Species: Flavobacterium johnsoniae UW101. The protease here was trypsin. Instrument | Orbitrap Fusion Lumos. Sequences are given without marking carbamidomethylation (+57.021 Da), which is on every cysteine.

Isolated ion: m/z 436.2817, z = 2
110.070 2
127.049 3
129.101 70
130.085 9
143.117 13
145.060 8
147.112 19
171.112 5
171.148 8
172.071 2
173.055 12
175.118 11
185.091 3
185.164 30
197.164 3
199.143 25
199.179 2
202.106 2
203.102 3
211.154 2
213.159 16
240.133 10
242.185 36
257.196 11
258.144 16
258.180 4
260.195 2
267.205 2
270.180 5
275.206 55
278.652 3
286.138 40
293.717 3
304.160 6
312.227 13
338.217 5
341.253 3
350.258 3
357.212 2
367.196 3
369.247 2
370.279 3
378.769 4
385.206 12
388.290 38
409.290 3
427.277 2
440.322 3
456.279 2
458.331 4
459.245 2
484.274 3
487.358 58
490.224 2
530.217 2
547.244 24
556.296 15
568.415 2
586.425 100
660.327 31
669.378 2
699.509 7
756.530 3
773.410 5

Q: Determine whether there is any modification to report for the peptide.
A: No reportable modification.

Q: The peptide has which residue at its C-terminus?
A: Lysine, symbol K.

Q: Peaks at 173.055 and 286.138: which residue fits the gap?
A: Spacing 113.083 -> leucine or isoleucine (L/I), residue mass 113.084.

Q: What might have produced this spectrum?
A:
1) DGIVVIKK - 0.99

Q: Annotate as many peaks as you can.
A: y5 at 586.425 | y1-H2O at 129.101 | y4 at 487.358 | y2 at 275.206 | b3 at 286.138 | y3 at 388.290 | IK internal at 242.185 | IV-CO internal at 185.164 | VV internal at 199.143 | y1 at 147.112 | IV internal at 213.159 | a3 at 258.144 | GI-CO internal at 143.117 | IVV internal at 312.227 | b2 at 173.055 | b4 at 385.206 | y2-H2O at 257.196 | y1-NH3 at 130.085 | VV-CO internal at 171.148 | a2 at 145.060 | y6 at 699.509 | GIV internal at 270.180 | GI internal at 171.112 | y7^2+ at 378.769 | y2-NH3 at 258.180 | b4-H2O at 367.196 | y5^2+ at 293.717 | y3-H2O at 370.279 | VIK internal at 341.253 | b5 at 484.274 | y7 at 756.530 | VVIK internal at 440.322 | y6^2+ at 350.258 | precursor-H2O^2+ at 427.277 | a4 at 357.212 | GIVV internal at 369.247 | a5 at 456.279

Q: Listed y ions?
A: y1, y2, y3, y4, y5, y6 and y7.

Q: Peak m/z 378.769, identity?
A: The signal at m/z 378.769 corresponds to y7^2+, namely the last 7 residues (GIVVIKK), charge 2+.

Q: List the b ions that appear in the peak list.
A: b2, b3, b4 and b5.

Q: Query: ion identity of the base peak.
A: The identity of the m/z 586.425 peak is y5: the last 5 residues (VVIKK), charge 1+.